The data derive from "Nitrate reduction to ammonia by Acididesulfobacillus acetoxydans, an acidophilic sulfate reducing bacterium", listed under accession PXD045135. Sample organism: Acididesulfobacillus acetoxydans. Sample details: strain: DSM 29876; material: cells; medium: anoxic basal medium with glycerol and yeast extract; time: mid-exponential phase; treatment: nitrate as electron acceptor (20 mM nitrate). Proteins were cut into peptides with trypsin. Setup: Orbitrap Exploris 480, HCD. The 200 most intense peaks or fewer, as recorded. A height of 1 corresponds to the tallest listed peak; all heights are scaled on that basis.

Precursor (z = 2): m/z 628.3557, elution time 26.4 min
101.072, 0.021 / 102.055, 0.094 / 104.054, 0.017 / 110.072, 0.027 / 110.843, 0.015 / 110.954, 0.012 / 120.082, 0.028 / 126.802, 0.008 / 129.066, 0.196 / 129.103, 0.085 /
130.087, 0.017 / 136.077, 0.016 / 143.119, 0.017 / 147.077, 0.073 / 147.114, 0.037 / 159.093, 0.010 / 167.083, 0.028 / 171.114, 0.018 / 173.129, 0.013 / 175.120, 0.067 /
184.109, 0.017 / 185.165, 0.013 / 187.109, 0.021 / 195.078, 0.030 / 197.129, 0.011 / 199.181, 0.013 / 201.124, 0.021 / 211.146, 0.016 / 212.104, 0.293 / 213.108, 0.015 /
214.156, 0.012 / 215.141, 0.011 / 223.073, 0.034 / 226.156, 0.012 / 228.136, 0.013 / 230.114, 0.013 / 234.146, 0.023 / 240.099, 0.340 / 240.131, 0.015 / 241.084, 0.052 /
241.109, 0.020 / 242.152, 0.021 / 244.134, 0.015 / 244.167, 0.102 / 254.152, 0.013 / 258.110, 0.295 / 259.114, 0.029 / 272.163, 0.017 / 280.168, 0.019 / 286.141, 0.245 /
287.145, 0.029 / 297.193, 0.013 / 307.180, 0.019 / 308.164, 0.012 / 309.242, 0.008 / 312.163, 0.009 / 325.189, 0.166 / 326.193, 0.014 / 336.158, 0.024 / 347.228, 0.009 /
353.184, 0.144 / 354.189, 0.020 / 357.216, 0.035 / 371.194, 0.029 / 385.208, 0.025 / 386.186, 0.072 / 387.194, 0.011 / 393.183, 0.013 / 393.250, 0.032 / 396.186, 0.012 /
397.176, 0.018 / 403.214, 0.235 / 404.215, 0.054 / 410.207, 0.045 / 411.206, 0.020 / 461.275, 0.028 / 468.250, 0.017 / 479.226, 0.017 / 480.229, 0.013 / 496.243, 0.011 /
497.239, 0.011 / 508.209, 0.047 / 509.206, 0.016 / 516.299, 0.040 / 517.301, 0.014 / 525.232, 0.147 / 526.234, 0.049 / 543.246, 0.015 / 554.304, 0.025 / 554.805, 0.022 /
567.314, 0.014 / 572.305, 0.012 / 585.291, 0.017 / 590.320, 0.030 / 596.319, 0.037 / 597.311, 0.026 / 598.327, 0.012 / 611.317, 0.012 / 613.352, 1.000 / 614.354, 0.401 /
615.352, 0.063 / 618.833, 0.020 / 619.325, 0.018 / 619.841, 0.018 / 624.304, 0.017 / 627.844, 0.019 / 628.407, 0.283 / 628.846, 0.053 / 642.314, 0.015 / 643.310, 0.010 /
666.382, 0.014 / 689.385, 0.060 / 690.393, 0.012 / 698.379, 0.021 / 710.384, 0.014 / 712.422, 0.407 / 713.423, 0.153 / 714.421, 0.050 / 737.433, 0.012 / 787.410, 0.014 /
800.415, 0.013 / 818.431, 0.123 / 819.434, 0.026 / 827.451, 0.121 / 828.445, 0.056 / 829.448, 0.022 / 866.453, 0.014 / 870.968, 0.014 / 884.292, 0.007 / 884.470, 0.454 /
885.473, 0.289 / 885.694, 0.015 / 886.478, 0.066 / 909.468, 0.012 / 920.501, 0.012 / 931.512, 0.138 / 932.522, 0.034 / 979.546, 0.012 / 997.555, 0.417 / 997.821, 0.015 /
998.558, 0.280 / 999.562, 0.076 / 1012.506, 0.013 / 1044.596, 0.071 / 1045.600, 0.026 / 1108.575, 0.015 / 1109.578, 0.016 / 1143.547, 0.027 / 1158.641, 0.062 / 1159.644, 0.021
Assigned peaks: imm(E) = 102.055, y1-H2O = 129.103, y1-NH3 = 130.087, y1 = 147.114, a2 = 184.109, b2-NH3 = 195.078, b2 = 212.104, b2 13C = 213.108, y2 = 234.146, a3 = 297.193, b3-H2O = 307.180, b3-NH3 = 308.164, b3 = 325.189, b3 13C = 326.193, y3 = 347.228, y4 = 461.275, b5 = 567.314, y5-H2O = 572.305, y5 = 590.320, b6 = 666.382, y6 = 689.385, y6 13C = 690.393, y7-H2O = 800.415, y7 = 818.431, y7 13C = 819.434, b8 = 909.468, y8 = 931.512, y8 13C = 932.522, y9 = 1044.596, y9 13C = 1045.600, b10 = 1109.578, y10 = 1158.641, y10 13C = 1159.644
Ranked matches:
- PNILEVENLSK (confidence 99%)
Molecular formula: C55H94N14O19 | Theoretical neutral mass: 1254.6820 Da | Mass error: +11.8 ppm | Bond coverage: 10 of 10 | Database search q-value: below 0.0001 | Species: Acididesulfobacillus acetoxydans | Observed mass: 1254.697 Da | Residues whose order the peaks leave open: none
Likely also present: EQLGDVPLPMR/2 at m/z 627.83, with y1 = 175.120, b2 = 258.110, b3 = 371.194, y3 = 403.214, y4 = 516.299, b5 = 543.246, y5 = 613.352, b6 = 642.314, y6 = 712.422, y7 = 827.451, y8 = 884.470, y9 = 997.555